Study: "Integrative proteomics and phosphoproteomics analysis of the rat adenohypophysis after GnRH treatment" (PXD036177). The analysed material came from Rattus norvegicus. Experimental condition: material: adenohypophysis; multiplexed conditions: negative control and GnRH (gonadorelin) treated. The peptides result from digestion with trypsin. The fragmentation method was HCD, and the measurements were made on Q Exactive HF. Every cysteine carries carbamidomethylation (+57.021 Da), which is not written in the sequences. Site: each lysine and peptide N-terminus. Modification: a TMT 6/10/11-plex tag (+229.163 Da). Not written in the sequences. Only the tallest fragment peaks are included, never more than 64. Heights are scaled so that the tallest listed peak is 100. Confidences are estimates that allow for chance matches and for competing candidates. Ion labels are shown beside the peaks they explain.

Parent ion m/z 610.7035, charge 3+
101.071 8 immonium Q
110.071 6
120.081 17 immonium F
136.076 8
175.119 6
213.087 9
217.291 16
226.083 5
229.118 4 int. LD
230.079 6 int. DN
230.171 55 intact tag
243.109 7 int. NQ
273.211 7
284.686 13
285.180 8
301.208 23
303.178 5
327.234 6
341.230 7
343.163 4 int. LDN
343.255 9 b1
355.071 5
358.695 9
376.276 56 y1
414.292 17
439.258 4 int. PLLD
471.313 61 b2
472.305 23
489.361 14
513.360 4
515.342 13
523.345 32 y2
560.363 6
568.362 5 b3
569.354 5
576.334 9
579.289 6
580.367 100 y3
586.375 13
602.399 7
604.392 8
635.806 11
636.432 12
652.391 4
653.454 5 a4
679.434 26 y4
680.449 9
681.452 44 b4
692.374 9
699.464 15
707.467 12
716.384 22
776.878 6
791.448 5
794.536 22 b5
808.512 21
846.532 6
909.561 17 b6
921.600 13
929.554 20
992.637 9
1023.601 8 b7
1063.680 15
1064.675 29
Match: LQPLLDNQVGFK, very high
Elemental formula: C79[13C]8H142N18[15N]2O22
Monoisotopic mass: 1829.0817 Da
Explained intensity: 51%
Organism: Rattus norvegicus
Neutral mass: 1829.089 Da
Order not shown by the fragments: none